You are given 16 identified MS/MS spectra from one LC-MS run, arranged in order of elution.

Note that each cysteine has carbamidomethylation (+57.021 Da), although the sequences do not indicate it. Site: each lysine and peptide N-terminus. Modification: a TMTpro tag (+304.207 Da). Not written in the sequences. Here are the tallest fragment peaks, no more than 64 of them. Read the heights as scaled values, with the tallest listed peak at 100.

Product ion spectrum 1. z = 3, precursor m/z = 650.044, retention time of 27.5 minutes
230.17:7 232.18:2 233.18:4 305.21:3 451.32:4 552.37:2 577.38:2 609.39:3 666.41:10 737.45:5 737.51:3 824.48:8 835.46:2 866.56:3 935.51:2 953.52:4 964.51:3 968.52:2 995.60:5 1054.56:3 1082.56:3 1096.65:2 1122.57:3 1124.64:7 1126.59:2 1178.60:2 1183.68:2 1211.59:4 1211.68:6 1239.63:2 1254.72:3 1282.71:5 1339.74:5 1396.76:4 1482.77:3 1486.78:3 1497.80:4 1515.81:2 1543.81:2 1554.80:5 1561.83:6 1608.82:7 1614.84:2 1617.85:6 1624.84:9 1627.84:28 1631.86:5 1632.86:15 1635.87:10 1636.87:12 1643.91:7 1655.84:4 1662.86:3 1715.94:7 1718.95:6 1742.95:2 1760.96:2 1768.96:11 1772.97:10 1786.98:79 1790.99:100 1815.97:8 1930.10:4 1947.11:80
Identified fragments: y1+ +K 451.32 | y2+ +T 552.37 | y3+ +G 609.39 | y4+ +G 666.41 | y5+ +A 737.45 | y6+ +S 824.48 | y7+ +E 953.52 | y8+ +E 1082.56 | b1+ +K 737.51 | b2+ +E 866.56 | b3+ +E 995.60 | b4+ +E 1124.64 | b5+ +S 1211.68 | b6+ +A 1282.71 | b7+ +G 1339.74 | b8+ +G 1396.76 | b9+ +T 1497.80 | y7-H2O+ 935.51 | a4+ 1096.65 | a5+ 1183.68 | a6+ 1254.72 | cleaved tag 305.21
Likeliest peptide: KEEESAGGTK [almost certain]
Mods: only the fixed ones

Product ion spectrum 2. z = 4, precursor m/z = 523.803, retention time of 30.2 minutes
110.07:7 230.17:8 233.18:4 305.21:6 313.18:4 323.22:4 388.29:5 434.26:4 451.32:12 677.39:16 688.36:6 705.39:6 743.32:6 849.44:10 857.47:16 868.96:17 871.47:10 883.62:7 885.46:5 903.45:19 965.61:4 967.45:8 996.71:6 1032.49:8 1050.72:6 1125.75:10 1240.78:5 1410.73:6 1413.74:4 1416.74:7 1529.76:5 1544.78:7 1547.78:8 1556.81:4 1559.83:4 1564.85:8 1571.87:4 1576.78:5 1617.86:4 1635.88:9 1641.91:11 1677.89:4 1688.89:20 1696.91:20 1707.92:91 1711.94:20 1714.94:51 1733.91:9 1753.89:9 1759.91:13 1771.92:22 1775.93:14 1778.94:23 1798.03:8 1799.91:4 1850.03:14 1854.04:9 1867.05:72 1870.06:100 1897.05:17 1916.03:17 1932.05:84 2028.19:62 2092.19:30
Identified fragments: y1+ +K 451.32 | y2+ +K 883.62 | y3+ +L 996.71 | y4+ +E 1125.75 | y5+ +D 1240.78 | b1+ +E 434.26 | b3+ +RD 705.39 | b5+ +M[+15.9949]D 967.45 | b3-NH3+ 688.36 | b5-CH4SO+ 903.45 | b6-CH4SO+ 1032.49 | a3+ 677.39 | precursor+ 2092.19 | cleaved tag 305.21
Likeliest peptide: ERDM[+15.9949]DELKK [highly likely]
Mods: oxidation on M4

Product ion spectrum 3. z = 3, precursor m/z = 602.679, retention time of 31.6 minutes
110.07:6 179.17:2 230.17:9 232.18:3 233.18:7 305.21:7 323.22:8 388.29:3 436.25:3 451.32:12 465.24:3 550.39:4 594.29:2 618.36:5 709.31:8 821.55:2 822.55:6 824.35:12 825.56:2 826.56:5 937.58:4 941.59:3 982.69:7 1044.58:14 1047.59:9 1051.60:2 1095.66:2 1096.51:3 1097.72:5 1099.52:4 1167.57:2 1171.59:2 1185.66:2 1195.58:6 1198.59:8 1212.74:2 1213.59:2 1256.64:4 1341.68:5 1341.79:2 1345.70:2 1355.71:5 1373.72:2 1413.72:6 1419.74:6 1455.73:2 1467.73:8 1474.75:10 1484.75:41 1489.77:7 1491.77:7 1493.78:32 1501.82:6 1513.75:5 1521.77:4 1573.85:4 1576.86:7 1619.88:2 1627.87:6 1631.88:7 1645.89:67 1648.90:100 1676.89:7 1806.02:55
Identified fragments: y1+ +K 451.32 | y2+ +V 550.39 | y3+ +K 982.69 | y4+ +D 1097.72 | y5+ +D 1212.74 | y6+ +E 1341.79 | b1+ +C 465.24 | b2+ +E 594.29 | b3+ +D 709.31 | b4+ +D 824.35 | b5+ +K 1256.64 | b6+ +V 1355.71 | precursor+ 1806.02 | cleaved tag 305.21
Likeliest peptide: CEDDKVK [highly likely]
Mods: only the fixed ones

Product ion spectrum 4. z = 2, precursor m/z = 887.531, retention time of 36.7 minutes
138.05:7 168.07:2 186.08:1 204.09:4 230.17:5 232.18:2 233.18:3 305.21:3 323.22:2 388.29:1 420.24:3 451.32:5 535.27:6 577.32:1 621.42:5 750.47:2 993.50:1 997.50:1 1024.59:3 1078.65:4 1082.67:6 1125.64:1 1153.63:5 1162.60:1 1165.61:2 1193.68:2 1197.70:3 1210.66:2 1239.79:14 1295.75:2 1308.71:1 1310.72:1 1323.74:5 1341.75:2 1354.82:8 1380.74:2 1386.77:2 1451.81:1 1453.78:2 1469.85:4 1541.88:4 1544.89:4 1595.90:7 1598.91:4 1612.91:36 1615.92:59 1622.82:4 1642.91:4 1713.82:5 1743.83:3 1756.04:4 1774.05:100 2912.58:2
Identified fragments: y1+ +K 451.32 | y3+ +GL 621.42 | y4+ +E 750.47 | y6+ +GK 1239.79 | y7+ +D 1354.82 | b1+ +D 420.24 | b2+ +D 535.27 | b4+ +GK 1024.59 | b5+ +E 1153.63 | b5++ 577.32 | b6+ +G 1210.66 | b7+ +L 1323.74 | a5+ 1125.64 | a7+ 1295.75 | precursor+ 1774.05 | cleaved tag 305.21
Likeliest peptide: DDGKEGLK [almost certain]
Mods: only the fixed ones

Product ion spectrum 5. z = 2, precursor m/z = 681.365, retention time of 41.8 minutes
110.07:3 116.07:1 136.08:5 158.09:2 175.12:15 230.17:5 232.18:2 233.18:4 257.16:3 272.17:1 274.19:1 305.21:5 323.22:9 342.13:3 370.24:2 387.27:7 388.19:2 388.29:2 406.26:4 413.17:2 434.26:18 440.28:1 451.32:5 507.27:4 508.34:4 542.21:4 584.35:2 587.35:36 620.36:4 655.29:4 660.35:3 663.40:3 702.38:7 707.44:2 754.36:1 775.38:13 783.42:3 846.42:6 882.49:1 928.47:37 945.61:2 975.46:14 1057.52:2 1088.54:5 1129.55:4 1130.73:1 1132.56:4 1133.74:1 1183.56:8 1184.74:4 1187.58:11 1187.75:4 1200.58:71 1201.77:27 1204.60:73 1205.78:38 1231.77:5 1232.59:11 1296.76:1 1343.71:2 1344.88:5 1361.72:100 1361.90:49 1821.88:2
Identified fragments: y1+ +R 175.12 | y2+ +V 274.19 | y3+ +L 387.27 | y5+ +AE 587.35 | y6+ +D 702.38 | y8+ +PE 928.47 | b1+ +E 434.26 | b3+ +PE 660.35 | b4+ +D 775.38 | b5+ +A 846.42 | b6+ +E 975.46 | b7+ +L 1088.54 | y1-NH3+ 158.09 | y2-NH3+ 257.16 | y3-NH3+ 370.24 | a1+ 406.26 | precursor+ 1361.72 | internal PED 342.13 | internal PEDA 413.17 | internal PEDAE 542.21 | internal PEDAEL 655.29 | cleaved tag 305.21
Likeliest peptide: EPEDAELVR [almost certain]
Mods: only the fixed ones

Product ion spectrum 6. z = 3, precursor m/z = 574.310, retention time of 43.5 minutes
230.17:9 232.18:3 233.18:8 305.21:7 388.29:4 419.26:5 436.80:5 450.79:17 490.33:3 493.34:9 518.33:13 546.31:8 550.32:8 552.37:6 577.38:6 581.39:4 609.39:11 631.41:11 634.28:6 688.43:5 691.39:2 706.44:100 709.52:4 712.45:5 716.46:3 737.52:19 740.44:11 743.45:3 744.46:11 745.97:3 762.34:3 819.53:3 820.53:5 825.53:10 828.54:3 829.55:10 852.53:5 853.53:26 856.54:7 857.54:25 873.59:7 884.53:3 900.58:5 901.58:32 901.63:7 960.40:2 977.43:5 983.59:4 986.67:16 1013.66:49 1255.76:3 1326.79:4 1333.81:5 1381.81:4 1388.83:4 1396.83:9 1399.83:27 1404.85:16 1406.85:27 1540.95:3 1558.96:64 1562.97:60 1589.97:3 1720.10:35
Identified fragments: y5+ 634.28 | y6+ +Q 762.34 | y8+ +NT 977.43 | b1+ +N 419.26 | b2+ +V 518.33 | b3+ +L 631.41 | y8-NH3+ 960.40 | a2+ 490.33 | cleaved tag 305.21
Likeliest peptide: NVLINTQSENER [highly likely]
Mods: only the fixed ones

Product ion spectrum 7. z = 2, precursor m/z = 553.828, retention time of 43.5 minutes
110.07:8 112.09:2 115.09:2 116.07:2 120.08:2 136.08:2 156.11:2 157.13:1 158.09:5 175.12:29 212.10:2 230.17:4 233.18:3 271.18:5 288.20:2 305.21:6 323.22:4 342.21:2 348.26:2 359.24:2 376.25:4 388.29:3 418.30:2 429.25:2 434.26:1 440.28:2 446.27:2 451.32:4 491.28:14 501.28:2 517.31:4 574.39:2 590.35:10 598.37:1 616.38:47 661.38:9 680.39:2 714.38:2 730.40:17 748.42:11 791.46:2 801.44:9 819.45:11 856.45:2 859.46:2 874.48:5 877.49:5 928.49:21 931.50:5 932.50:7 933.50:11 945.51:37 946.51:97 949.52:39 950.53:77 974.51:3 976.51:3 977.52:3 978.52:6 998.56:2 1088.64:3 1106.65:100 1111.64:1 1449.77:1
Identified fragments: y1+ +R 175.12 | y2+ +L 288.20 | y3+ +A 359.24 | y4+ +S 446.27 | y5+ +A 517.31 | y6+ +V 616.38 | b1+ +A 376.25 | b2+ +D 491.28 | b3+ +V 590.35 | b4+ +A 661.38 | b5+ +S 748.42 | b6+ +A 819.45 | y1-NH3+ 158.09 | y2-NH3+ 271.18 | y3-NH3+ 342.21 | y4-NH3+ 429.25 | y6-H2O+ 598.37 | y7-NH3+ 714.38 | b5-H2O+ 730.40 | b6-H2O+ 801.44 | a1+ 348.26 | a6+ 791.46 | precursor+ 1106.65 | Imm-R-NH3 112.09 | cleaved tag 305.21
Likeliest peptide: ADVASALR [almost certain]
Mods: only the fixed ones

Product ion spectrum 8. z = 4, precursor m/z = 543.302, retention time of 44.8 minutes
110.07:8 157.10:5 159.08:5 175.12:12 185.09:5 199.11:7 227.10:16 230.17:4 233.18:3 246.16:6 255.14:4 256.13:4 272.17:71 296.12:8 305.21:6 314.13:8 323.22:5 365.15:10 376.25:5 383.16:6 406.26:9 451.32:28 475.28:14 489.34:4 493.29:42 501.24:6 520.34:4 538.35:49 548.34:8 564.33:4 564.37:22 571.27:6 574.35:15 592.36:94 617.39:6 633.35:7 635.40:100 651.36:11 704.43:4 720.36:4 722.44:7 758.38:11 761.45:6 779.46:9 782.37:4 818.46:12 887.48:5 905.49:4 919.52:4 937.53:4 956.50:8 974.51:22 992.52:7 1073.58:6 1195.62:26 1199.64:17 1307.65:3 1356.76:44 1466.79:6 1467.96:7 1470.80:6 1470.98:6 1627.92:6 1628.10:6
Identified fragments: y1+ +K 451.32 | y2+ +S 538.35 | y3+ +P 635.40 | y4+ +S 722.44 | y5+ +G 779.46 | y7+ +GT 937.53 | y11++ 633.35 | b1+ +T 406.26 | b2+ +S 493.29 | b3+ +V 592.36 | b5+ +PE 818.46 | b6+ +S 905.49 | b7+ +S 992.52 | y2-H2O+ 520.34 | y3-H2O+ 617.39 | y4-H2O+ 704.43 | y5-H2O+ 761.45 | y7-H2O+ 919.52 | b2-H2O+ 475.28 | b3-H2O+ 574.35 | b6-H2O+ 887.48 | b7-H2O+ 974.51 | b8-H2O+ 1073.58 | a3+ 564.37 | internal SP-CO 157.10 | internal GT 159.08 | internal SP 185.09 | internal PE-CO 199.11 | internal PE 227.10 | internal PES-H2O 296.12 | internal PES 314.13 | internal PESSVA 571.27 | cleaved tag 305.21
Likeliest peptide: TSVPESSVAAGTGSPSK [almost certain]
Mods: only the fixed ones

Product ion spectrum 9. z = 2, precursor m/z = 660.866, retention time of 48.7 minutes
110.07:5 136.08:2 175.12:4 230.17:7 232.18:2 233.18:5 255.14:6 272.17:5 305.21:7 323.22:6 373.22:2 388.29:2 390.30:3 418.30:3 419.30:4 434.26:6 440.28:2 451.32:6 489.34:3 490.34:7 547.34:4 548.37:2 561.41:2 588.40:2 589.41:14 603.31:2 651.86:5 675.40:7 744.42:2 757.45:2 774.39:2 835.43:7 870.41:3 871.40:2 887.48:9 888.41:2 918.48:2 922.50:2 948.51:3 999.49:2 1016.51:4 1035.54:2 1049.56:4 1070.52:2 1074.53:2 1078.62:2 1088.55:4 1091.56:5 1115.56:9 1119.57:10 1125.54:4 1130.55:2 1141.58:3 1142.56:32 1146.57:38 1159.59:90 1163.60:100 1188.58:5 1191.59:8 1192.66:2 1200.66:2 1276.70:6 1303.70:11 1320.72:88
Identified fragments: y1+ +R 175.12 | y2+ +P 272.17 | y3+ +T 373.22 | y6+ +QCL 774.39 | y7+ +L 887.48 | b1+ +E 434.26 | b2+ +L 547.34 | b3+ +Q 675.40 | b4+ +C 835.43 | b5+ +L 948.51 | b6+ +T 1049.56 | y2-NH3+ 255.14 | precursor-H2O++ 651.86 | precursor+ 1320.72 | cleaved tag 305.21
Likeliest peptide: ELQCLTPR [highly likely]
Mods: only the fixed ones

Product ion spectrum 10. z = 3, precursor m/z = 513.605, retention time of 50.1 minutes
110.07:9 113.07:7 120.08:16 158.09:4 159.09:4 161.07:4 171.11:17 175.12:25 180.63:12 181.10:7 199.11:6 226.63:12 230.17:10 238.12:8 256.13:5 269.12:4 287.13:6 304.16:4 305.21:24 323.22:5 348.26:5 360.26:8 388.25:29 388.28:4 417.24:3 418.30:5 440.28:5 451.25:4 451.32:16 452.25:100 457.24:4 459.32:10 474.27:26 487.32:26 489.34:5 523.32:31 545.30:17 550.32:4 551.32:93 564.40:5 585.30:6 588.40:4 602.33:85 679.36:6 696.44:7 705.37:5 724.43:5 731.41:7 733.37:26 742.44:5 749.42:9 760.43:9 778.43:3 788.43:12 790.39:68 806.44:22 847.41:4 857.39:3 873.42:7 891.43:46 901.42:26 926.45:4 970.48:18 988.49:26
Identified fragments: y1+ +R 175.12 | y2+ +E 304.16 | y3+ +L 417.24 | y4+ +G 474.27 | y5+ +A 545.30 | y6+ +G 602.33 | y7+ +M 733.37 | y8+ +G 790.39 | y9+ +T 891.43 | y10+ +P 988.49 | b1+ +M[+15.9949] 452.25 | b2+ +V 551.32 | b4+ +PT 749.42 | b5+ +G 806.44 | y1-NH3+ 158.09 | y2-NH3+ 287.13 | y4-NH3+ 457.24 | y6-NH3+ 585.30 | y9-H2O+ 873.42 | y10-H2O+ 970.48 | b2-CH4SO+ 487.32 | b4-H2O+ 731.41 | b5-CH4SO+ 742.44 | b5-H2O+ 788.43 | a2+ 523.32 | internal GL 171.11 | internal PT-H2O 181.10 | internal PT 199.11 | internal PTG-H2O 238.12 | internal PTG 256.13 | cleaved tag 305.21
Likeliest peptide: M[+15.9949]VPTGMGAGLER [almost certain]
Mods: oxidation on M1

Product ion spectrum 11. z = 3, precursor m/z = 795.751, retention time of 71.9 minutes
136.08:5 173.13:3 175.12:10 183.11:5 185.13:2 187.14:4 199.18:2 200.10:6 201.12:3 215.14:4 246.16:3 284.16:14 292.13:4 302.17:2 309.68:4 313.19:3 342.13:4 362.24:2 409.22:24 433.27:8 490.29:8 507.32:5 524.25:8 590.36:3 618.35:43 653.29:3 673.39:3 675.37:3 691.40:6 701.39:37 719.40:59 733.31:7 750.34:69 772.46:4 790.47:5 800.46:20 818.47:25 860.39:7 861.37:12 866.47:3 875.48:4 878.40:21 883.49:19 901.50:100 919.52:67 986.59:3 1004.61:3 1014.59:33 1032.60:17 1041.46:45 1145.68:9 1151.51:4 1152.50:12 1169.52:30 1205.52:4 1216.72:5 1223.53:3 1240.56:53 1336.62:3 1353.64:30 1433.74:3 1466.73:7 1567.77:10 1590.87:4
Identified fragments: y1+ +R 175.12 | y2+ +A 246.16 | y3+ +Y 409.22 | y4+ +D 524.25 | y5+ +E 653.29 | y6+ +P 750.34 | y7+ +Q 878.40 | y8+ +Y 1041.46 | y9+ +Q 1169.52 | y10+ +A 1240.56 | y11+ +I 1353.64 | y12+ +I 1466.73 | y13+ +T 1567.77 | b1+ +G 362.24 | b2+ +A 433.27 | b3+ +G 490.29 | b4+ +Q 618.35 | b5+ +T 719.40 | b6+ +V 818.47 | b7+ +T 919.52 | b8+ +I 1032.60 | b9+ +I 1145.68 | b10+ +A 1216.72 | y6-NH3+ 733.31 | y7-H2O+ 860.39 | y7-NH3+ 861.37 | y9-H2O+ 1151.51 | y9-NH3+ 1152.50 | y10-NH3+ 1223.53 | y11-NH3+ 1336.62 | b5-H2O+ 701.39 | b6-H2O+ 800.46 | b7-H2O+ 901.50 | b8-H2O+ 1014.59 | a4+ 590.36 | a5+ 691.40 | a6+ 790.47 | a8+ 1004.61 | internal TV-CO 173.13 | internal TV-H2O 183.11 | internal IA 185.13 | internal TI-CO 187.14 | internal AQ 200.10 | internal TV 201.12 | internal TI 215.14 | internal TVT-H2O 284.16 | internal QY 292.13 | internal TVT 302.17 | internal IAQ 313.19 | internal PED 342.13 | Imm-Y 136.08
Likeliest peptide: GAGQTVTIIAQYQPEDYAR [almost certain]
Mods: only the fixed ones

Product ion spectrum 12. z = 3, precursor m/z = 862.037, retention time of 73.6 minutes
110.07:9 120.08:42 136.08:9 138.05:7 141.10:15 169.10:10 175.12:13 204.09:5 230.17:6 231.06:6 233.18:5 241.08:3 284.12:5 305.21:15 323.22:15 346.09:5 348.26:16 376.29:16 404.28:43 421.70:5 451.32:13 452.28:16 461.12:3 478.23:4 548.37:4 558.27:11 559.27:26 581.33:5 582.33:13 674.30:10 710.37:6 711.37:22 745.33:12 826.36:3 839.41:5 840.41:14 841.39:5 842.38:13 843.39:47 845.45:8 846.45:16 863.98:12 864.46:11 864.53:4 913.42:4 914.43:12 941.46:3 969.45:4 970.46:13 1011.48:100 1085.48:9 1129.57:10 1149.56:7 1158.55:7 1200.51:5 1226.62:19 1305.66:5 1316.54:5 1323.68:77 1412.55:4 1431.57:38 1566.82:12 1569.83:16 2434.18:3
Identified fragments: y1+ +R 175.12 | y4+ +GYY 558.27 | y7+ +PAD 841.39 | b1+ +F 452.28 | b2+ +E 581.33 | b3+ +E 710.37 | b4+ +E 839.41 | Imm-F 120.08 | Imm-Y 136.08 | cleaved tag 305.21
Likeliest peptide: FEEEEDDDDFPAPADGYYR [highly likely]
Mods: only the fixed ones

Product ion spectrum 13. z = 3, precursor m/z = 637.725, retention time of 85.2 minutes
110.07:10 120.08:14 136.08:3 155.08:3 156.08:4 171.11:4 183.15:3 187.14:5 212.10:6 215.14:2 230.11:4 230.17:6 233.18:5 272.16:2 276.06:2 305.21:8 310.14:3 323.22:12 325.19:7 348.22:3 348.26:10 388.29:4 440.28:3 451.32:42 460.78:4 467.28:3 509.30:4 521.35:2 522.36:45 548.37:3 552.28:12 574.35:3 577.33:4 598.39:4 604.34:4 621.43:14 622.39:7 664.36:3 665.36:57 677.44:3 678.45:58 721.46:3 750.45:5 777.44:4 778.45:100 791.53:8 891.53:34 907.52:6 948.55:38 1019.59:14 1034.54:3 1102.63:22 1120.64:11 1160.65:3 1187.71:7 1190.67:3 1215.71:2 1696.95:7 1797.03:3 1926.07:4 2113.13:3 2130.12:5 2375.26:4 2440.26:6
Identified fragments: y1+ +K 451.32 | y2+ +A 522.36 | y3+ +V 621.43 | y4+ +G 678.45 | y5+ +I 791.53 | b2+ +SC 552.28 | b3+ +L 665.36 | b4+ +L 778.45 | b5+ +L 891.53 | b6+ +G 948.55 | b7+ +A 1019.59 | b8+ +T 1120.64 | b8-H2O+ 1102.63 | b9-H2O+ 1215.71 | a4+ 750.45 | internal LG 171.11 | internal TI-CO 187.14 | internal GAT-H2O 212.10 | internal TI 215.14 | internal GAT 230.11 | internal TIG 272.16 | cleaved tag 305.21
Likeliest peptide: SCLLLGATIGVAK [almost certain]
Mods: only the fixed ones

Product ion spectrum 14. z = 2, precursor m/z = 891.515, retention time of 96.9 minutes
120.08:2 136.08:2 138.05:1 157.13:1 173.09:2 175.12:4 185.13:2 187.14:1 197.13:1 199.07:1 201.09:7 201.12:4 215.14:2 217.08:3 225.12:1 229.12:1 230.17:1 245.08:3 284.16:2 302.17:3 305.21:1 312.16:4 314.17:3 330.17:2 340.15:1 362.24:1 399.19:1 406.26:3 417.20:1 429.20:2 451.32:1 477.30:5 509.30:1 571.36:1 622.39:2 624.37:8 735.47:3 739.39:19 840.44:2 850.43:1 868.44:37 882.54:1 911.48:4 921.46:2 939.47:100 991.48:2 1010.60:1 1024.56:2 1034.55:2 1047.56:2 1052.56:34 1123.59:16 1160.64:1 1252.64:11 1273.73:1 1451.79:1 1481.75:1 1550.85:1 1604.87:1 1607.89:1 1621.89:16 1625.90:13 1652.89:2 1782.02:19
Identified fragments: y1+ +R 175.12 | y8+ 1047.56 | y9+ +L 1160.64 | y10+ +L 1273.73 | b1+ +G 362.24 | b2+ +F 509.30 | b3+ +L 622.39 | b4+ +L 735.47 | b5+ +F 882.54 | b6+ +Q 1010.60 | precursor+ 1782.02 | Imm-F 120.08 | cleaved tag 305.21
Likeliest peptide: GFLLFQLQQLDR [highly likely]
Mods: only the fixed ones

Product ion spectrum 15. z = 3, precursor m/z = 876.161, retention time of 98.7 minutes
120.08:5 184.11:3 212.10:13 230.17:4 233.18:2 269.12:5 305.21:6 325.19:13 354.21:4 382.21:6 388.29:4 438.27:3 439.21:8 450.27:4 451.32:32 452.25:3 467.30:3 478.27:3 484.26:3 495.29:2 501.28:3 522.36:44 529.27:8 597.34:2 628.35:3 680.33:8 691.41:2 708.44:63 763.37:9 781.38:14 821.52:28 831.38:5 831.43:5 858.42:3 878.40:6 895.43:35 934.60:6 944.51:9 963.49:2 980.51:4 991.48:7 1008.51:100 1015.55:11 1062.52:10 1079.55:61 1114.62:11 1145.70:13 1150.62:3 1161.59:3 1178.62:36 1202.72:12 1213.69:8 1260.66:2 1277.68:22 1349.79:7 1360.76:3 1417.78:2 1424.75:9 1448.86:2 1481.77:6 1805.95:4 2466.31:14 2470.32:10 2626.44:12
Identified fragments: y1+ +K 451.32 | y2+ +A 522.36 | y3+ +W 708.44 | y4+ +L 821.52 | y5+ +L 934.60 | y7+ +PN 1145.70 | y8+ +G 1202.72 | y9+ +F 1349.79 | y10+ +V 1448.86 | b1+ +M[+15.9949] 452.25 | b3+ +NN 680.33 | b4+ +T 781.38 | b5+ +N 895.43 | b6+ +L 1008.51 | b7+ +A 1079.55 | b8+ +V 1178.62 | b9+ +V 1277.68 | b10+ +F 1424.75 | b11+ +G 1481.77 | b14+ +PNL 1805.95 | y3-NH3+ 691.41 | b4-H2O+ 763.37 | b5-CH4SO+ 831.43 | b5-NH3+ 878.40 | b6-CH4SO+ 944.51 | b6-NH3+ 991.48 | b7-CH4SO+ 1015.55 | b7-NH3+ 1062.52 | b8-CH4SO+ 1114.62 | b8-NH3+ 1161.59 | b9-CH4SO+ 1213.69 | b9-NH3+ 1260.66 | b10-CH4SO+ 1360.76 | b11-CH4SO+ 1417.78 | a6+ 980.51 | a8+ 1150.62 | internal PN-CO 184.11 | internal PN 212.10 | internal GPN 269.12 | internal PNL 325.19 | internal GPNL 382.21 | internal PNLL 438.27 | Imm-F 120.08 | cleaved tag 305.21
Likeliest peptide: M[+15.9949]NNTNLAVVFGPNLLWAK [almost certain]
Mods: oxidation on M1

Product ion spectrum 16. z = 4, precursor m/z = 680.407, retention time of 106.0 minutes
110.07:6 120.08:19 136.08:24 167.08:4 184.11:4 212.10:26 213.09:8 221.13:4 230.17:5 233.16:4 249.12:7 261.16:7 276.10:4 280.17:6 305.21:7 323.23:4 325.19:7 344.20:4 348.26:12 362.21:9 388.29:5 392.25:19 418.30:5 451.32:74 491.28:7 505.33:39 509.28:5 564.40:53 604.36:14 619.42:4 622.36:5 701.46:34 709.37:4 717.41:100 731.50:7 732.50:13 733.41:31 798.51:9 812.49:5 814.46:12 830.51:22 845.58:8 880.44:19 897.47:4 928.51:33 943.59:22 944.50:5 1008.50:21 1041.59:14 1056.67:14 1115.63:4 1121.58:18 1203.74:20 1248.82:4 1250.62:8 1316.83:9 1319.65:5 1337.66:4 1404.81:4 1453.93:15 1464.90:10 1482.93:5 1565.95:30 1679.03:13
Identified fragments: y1+ +K 451.32 | y2+ +L 564.40 | y3+ +H 701.46 | y4+ +E 830.51 | y5+ +L 943.59 | y6+ +L 1056.67 | y7+ +F 1203.74 | y8+ +L 1316.83 | b1+ +S 392.25 | b2+ +L 505.33 | b4+ +PD 717.41 | b5+ +P 814.46 | b6+ +N 928.51 | b7+ +L 1041.59 | y4-H2O+ 812.49 | internal PN-CO 184.11 | internal PN 212.10 | internal PD 213.09 | internal TF-CO 221.13 | internal FL-CO 233.16 | internal TF 249.12 | internal FL 261.16 | internal PNL 325.19 | internal ITF-H2O 344.20 | internal ITF 362.21 | internal TFLF 509.28 | Imm-H 110.07 | Imm-F 120.08 | cleaved tag 305.21
Likeliest peptide: SLPDPNLITFLFLLEHLK [almost certain]
Mods: only the fixed ones

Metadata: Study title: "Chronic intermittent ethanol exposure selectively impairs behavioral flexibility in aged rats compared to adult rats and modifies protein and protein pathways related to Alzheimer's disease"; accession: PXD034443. The sample was obtained from Rattus norvegicus. Sample details: material: hippocampus; time: aged (70 weeks old at start); tmt mix: ethanol gavage and water gavage rats; fraction: 23. The proteins underwent trypsin digestion. Analysis was carried out on Q Exactive HF.